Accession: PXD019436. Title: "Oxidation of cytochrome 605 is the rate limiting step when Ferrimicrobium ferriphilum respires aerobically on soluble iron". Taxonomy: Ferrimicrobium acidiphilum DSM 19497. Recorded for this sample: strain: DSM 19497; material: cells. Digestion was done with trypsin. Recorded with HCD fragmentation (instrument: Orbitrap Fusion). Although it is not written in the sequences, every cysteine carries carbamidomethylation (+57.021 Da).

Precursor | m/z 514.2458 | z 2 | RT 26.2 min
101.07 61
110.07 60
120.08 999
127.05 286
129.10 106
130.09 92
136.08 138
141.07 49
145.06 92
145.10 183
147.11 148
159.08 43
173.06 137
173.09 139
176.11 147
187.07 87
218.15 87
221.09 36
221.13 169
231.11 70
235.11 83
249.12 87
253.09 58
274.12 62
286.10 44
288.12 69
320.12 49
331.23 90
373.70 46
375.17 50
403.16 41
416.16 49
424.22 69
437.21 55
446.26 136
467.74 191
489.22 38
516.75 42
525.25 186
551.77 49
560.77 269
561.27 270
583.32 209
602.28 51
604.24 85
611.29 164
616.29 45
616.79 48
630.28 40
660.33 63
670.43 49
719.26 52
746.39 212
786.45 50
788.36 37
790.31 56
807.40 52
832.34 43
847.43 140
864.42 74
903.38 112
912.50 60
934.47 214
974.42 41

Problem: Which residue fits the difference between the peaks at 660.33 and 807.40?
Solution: The spacing of 147.07 matches phenylalanine (F), whose residue mass is 147.07.

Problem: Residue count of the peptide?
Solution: Length: 9 residues.

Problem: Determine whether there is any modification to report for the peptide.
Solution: No, none to report.

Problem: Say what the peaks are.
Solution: y_5 561.27, y_6 +V 660.33, y_7 +F 807.40, y_8 +G 864.42, b_2 +YG 221.09, F immonium 120.08, Y immonium 136.08

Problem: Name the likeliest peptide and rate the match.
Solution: YGFVEEAGR, firm
Probable second peptide in the scan: GDFTADSTYHDLAK [z=3] - y_1 147.11, b_2 173.06, y_2 218.15, b_3 320.12, y_3 331.23, y_4 446.26, y_5 583.32, y_6 746.39, y_7 847.43, y_8 934.47